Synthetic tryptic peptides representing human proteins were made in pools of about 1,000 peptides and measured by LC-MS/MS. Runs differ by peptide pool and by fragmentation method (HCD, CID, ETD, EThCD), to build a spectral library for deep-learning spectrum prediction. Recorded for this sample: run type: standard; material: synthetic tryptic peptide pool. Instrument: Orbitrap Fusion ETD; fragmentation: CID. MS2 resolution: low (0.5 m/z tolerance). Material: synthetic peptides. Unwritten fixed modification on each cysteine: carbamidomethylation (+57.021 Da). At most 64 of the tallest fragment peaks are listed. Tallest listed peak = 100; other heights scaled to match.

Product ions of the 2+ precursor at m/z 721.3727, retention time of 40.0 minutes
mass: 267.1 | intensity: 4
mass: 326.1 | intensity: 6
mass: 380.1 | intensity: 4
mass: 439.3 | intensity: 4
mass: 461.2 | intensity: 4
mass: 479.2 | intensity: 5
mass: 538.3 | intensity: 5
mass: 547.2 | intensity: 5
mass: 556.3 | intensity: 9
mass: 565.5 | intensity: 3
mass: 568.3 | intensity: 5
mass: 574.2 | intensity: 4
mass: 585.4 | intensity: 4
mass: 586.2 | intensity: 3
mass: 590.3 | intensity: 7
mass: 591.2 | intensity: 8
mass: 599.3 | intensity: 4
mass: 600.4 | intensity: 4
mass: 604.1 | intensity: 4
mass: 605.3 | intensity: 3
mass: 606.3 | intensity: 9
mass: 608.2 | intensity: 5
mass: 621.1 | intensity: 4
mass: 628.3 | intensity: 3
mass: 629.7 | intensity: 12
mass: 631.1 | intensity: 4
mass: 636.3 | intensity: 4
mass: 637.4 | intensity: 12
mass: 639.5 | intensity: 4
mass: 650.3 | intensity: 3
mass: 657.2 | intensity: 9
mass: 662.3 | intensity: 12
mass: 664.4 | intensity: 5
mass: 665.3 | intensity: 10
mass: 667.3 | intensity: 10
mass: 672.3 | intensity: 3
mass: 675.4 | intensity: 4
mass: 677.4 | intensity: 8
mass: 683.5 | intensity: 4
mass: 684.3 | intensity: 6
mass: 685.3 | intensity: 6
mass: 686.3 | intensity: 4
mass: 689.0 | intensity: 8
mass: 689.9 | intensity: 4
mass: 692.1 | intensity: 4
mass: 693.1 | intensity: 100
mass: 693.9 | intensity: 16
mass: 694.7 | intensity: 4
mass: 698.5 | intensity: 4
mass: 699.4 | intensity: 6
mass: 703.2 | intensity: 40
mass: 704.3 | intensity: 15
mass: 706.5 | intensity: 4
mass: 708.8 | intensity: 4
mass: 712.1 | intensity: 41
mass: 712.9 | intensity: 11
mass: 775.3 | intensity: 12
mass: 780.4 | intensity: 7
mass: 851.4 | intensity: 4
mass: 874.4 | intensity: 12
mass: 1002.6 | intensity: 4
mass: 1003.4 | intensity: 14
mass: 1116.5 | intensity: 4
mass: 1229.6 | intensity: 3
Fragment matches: y(5) (591.2) | y(6) (662.3) | y(7) (775.3) | y(8) (874.4) | y(9) (1003.4) | y(10) (1116.5) | y(11) (1229.6) | b(3) (326.1) | b(4) (439.3) | b(5) (568.3) | b(6) (667.3) | b(7) (780.4) | b(8) (851.4) | y(5)-NH3 (574.2) | y(11)-H2O²⁺ (606.3) | p-H2O²⁺ (712.1)
Ranked matches:
- PDLLEVLAEEGEK: 99%
Mods: none | Elemental formula: C63H104N14O24 | Bond coverage: 7 of 12 | Measured neutral mass: 1440.731 Da | Cleavage: one end was not made by the enzyme | Residues the ladder does not order: P1-D2, E9-K13